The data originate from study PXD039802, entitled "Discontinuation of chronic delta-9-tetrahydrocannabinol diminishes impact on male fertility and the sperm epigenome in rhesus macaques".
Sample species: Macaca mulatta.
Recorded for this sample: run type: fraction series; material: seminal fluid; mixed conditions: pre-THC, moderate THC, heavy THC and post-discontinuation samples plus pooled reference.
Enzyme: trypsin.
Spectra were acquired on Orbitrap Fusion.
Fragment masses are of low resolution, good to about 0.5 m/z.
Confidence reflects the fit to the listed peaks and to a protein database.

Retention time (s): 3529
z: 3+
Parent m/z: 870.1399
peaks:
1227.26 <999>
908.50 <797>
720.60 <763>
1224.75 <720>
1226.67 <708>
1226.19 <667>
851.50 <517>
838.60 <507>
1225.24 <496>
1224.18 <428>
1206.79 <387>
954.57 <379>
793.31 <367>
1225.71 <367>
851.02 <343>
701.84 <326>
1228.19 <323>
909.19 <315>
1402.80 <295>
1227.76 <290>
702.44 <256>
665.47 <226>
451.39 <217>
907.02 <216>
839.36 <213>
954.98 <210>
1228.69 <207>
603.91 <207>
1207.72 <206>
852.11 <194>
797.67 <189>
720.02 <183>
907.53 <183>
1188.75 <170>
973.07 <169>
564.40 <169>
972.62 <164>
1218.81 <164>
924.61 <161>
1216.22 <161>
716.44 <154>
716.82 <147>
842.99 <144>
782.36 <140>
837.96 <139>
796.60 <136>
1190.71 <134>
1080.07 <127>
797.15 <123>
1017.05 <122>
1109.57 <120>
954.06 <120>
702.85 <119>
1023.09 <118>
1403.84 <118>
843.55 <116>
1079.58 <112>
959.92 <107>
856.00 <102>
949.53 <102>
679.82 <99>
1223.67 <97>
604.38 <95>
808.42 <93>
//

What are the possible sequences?
[TMTpro]-SGQSEDRQPLPGQQMTLK[TMTpro]
ID confidence: 0.99

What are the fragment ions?
m/z 451.39: y1+
m/z 564.40: y2+
m/z 603.91: y8++
m/z 665.47: y3+
m/z 701.84: b10++
m/z 793.31: b5+
m/z 796.60: y4+
m/z 842.99: b13++
m/z 851.02: y12++
m/z 907.02: b14++
m/z 908.50: b6+
m/z 924.61: y5+
m/z 972.62: b15++
m/z 1023.09: b16++
m/z 1079.58: b17++
m/z 1109.57: y7+ or y17++
m/z 1188.75: y8-H2O+
m/z 1206.79: y8+
m/z 1207.72: y8+ isotope
m/z 1402.80: b10+
m/z 1403.84: b10+ isotope